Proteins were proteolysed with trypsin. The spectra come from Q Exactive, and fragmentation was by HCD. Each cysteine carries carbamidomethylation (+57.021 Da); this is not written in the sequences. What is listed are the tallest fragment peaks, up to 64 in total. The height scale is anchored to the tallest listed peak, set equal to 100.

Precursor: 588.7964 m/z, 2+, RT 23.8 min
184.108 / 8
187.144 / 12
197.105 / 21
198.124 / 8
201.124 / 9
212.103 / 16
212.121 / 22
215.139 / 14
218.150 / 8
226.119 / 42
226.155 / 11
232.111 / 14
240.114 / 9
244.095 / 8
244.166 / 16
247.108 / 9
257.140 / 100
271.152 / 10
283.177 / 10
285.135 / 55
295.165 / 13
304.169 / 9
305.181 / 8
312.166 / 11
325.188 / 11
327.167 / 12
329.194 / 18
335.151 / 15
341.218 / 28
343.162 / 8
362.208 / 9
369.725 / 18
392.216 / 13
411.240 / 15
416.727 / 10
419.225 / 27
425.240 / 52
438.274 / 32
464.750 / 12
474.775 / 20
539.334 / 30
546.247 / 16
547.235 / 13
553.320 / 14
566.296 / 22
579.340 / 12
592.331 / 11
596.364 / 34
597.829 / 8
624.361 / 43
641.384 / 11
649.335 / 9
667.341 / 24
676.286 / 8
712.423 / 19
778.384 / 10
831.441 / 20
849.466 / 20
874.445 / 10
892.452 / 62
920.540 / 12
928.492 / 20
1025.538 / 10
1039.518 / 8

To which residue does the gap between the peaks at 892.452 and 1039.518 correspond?
Taking the difference yields 147.066, in agreement with phenylalanine (F), residue mass 147.068.

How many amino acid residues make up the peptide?
Its length is 11 residues.

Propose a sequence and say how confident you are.
HFPQTFGGGTK
Confidence: 99%

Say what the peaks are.
305.181: y3 +GTK
362.208: y4 +G
419.225: y5 +G
566.296: y6 +F
667.341: y7 +T
892.452: y9 +PQ
1039.518: y10 +F
285.135: b2 +HF
649.335: y7-H2O
874.445: y9-H2O
257.140: a2
327.167: int. PQT

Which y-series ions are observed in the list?
y3, y4, y5, y6, y7, y9 and y10.

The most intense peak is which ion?
The ion a2 gives the peak at m/z 257.140; it corresponds to the first 2 residues (HF), charge 1+, minus CO.

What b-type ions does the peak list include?
b2.

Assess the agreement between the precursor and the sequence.
theoretical_mz=588.7935; error=+5.0 ppm.